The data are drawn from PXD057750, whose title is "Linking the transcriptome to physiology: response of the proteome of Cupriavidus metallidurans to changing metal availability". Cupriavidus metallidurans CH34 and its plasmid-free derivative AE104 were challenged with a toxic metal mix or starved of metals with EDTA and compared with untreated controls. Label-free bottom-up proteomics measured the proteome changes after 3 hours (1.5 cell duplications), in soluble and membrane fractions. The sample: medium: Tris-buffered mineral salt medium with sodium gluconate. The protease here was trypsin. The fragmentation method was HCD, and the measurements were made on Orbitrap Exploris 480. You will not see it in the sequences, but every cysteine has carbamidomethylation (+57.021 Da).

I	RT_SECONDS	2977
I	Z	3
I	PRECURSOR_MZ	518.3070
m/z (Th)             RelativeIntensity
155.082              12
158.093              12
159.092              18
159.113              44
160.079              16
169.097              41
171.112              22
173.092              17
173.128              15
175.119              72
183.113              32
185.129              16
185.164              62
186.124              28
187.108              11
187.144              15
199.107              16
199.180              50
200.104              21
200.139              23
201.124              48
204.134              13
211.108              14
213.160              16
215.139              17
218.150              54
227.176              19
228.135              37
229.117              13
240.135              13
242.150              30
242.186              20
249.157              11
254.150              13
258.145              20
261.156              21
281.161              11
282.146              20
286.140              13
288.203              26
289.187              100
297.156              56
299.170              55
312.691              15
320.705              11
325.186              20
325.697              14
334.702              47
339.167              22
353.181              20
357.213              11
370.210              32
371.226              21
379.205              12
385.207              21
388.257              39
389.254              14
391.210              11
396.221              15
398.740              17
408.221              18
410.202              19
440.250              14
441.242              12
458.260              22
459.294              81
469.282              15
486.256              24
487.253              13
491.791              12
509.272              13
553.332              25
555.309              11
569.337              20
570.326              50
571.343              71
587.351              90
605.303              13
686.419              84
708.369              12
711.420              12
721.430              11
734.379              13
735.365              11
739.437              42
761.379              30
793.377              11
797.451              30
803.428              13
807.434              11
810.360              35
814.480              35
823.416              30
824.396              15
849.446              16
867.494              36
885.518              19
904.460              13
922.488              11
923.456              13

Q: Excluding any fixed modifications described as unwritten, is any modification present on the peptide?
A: No modifications to list.

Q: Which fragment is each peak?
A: 218.150 is y2, 289.187 is y3, 388.257 is y4, 459.294 is y5, 587.351 is y6, 686.419 is y7, 814.480 is y8, 885.518 is y9, 491.791 is y10²⁺, 242.186 is b2, 371.226 is b3, 571.343 is b5, 334.702 is b6²⁺, 739.437 is b7, 867.494 is b8, 200.139 is y2-H2O, 201.124 is y2-NH3, 570.326 is y6-NH3, 797.451 is y8-NH3, 711.420 is y14-H2O²⁺, 553.332 is b5-H2O, 325.697 is b6-H2O²⁺, 721.430 is b7-H2O, 242.150 is int(AVA), 297.156 is int(PAQ), 299.170 is int(AQV), 357.213 is int(KEV), 370.210 is int(QAVA), 396.221 is int(PAQV), 458.260 is int(KEVT)

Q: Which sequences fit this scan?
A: IKEVTPAQVQAVAAK
ID confidence: very strong, 99%

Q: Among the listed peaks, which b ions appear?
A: b2, b3, b5, b6, b7 and b8.

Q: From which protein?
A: Peptidase M16-like protein (Zn-dependent peptidase) (Rmet_0282, Q1LRQ8), residues 458 to 472.